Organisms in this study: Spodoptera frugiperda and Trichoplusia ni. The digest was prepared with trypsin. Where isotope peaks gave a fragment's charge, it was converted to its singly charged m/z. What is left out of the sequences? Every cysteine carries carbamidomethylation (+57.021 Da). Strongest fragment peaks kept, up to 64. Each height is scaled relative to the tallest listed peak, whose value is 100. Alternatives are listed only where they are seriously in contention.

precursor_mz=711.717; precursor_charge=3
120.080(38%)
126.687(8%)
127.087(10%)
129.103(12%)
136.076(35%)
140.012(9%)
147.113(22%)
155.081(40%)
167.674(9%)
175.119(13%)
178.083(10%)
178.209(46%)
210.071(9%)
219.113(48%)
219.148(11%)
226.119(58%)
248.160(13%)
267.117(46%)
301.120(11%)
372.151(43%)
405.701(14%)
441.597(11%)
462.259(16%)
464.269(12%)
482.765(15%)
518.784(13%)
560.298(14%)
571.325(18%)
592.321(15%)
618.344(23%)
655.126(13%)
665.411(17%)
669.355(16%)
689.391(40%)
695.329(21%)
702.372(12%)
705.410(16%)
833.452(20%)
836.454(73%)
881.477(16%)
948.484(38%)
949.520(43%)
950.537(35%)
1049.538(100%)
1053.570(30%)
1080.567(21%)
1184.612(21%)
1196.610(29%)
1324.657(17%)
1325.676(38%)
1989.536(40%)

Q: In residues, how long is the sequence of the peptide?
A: 20 residues.

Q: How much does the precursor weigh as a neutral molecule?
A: Computed: 2132.129 Da. Method: (m/z − 1.00728) × 3.

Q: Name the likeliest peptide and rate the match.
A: QRLPGISETAMIFAGVDVTK
Probability correct: 0.99
Lower-ranked matches: none found

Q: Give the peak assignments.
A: y1 at 147.113 | y2 at 248.160 | y4 at 462.259 | y6 at 618.344 | y7 at 689.391 | y8 at 836.454 | y9 at 949.520 | y10 at 1080.567 | b6 at 665.411 | b8 at 881.477 | b10 at 1053.570 | b11 at 1184.612 | y1-H2O at 129.103 | b9-H2O++ at 482.765 | b10-NH3++ at 518.784 | Imm-F at 120.080

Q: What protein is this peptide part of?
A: Succinate dehydrogenase [ubiquinone] flavoprotein subunit, mitochondrial (LOC118271964, A0A9R0D881, Spodoptera frugiperda), residues 370 to 389; it is shared, with other genes numbering 2.

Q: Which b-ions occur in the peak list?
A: b6, b8, b10 and b11.

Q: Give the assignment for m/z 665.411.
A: m/z 665.411, ion b6, the first 6 residues (QRLPGI), charge 1+.